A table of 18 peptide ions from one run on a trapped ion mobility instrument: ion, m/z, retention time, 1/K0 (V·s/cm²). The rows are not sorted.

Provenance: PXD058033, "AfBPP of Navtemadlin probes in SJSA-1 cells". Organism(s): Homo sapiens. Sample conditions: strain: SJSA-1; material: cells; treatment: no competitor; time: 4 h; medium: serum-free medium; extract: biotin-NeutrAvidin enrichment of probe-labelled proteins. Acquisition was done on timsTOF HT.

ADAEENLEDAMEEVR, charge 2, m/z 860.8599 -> 1/K0 1.097, RT 14.4 min
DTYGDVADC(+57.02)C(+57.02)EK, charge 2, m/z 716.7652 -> 1/K0 0.983, RT 5.4 min
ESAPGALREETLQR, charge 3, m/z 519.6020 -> 1/K0 0.869, RT 7.1 min
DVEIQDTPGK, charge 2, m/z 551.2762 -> 1/K0 0.900, RT 6.6 min
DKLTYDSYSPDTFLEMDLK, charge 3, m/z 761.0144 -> 1/K0 0.974, RT 17.9 min
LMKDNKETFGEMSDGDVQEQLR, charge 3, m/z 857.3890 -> 1/K0 0.995, RT 9.3 min
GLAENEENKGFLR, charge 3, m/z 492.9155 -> 1/K0 0.881, RT 7.7 min
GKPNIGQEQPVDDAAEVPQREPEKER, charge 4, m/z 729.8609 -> 1/K0 0.982, RT 6.6 min
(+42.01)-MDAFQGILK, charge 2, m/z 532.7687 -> 1/K0 0.891, RT 19.4 min
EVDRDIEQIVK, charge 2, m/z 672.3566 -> 1/K0 1.023, RT 9.1 min
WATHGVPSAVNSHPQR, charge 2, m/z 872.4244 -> 1/K0 1.213, RT 5.7 min
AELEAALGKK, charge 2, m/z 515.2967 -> 1/K0 0.911, RT 6.1 min
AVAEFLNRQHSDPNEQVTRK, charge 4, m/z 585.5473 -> 1/K0 0.898, RT 6.3 min
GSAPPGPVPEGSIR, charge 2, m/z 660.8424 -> 1/K0 0.997, RT 7.3 min
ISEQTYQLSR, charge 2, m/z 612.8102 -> 1/K0 0.939, RT 6.8 min
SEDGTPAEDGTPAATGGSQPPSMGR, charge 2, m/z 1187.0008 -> 1/K0 1.222, RT 6.6 min
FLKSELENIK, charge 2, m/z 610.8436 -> 1/K0 1.004, RT 8.1 min
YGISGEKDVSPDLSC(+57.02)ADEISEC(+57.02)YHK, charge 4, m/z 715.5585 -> 1/K0 0.979, RT 11.1 min